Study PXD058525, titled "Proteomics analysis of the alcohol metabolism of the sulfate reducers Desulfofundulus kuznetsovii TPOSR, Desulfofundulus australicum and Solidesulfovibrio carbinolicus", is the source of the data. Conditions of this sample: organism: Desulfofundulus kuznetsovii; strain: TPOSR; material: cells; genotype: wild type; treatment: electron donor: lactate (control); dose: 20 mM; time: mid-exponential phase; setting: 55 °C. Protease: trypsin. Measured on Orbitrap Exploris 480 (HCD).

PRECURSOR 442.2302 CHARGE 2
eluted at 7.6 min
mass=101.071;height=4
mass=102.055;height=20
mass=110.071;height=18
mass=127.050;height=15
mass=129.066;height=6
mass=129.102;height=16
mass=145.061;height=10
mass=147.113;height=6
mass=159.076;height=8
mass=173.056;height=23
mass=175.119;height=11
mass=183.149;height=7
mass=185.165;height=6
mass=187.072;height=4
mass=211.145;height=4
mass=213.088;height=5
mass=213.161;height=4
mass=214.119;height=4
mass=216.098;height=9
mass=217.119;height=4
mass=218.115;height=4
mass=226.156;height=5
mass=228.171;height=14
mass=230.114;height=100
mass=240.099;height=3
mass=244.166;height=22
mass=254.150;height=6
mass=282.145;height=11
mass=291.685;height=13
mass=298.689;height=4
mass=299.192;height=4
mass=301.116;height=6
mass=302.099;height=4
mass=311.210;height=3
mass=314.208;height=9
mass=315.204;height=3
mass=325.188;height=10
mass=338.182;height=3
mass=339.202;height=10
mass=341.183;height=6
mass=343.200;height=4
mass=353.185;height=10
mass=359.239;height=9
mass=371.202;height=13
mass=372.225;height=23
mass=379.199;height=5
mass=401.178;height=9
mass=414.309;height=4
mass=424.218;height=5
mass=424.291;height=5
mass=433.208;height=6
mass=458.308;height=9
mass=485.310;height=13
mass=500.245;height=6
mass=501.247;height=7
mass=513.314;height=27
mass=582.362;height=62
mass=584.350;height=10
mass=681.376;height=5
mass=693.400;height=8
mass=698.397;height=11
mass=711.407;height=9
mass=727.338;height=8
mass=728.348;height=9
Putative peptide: GDEPIGAPK
Conf.: 0.99
PTMs: none | Molecular formula: C38H62N10O14 | Calculated monoisotopic mass: 882.4447 Da | Error: +1.3 ppm | Matched intensity: 35% | Bond coverage: 7 of 8 | Precursor neutral mass: 882.446 Da
Fragment matches: 102.055 -> E immonium; 129.102 -> y(1)-H2O; 145.061 -> a(2); 147.113 -> y(1); 173.056 -> b(2); 226.156 -> y(2)-H2O; 244.166 -> y(2); 291.685 -> y(6)(2+); 302.099 -> b(3); 315.204 -> y(3); 339.202 -> int. PIGA; 372.225 -> y(4); 485.310 -> y(5); 582.362 -> y(6); 693.400 -> y(7)-H2O; 711.407 -> y(7)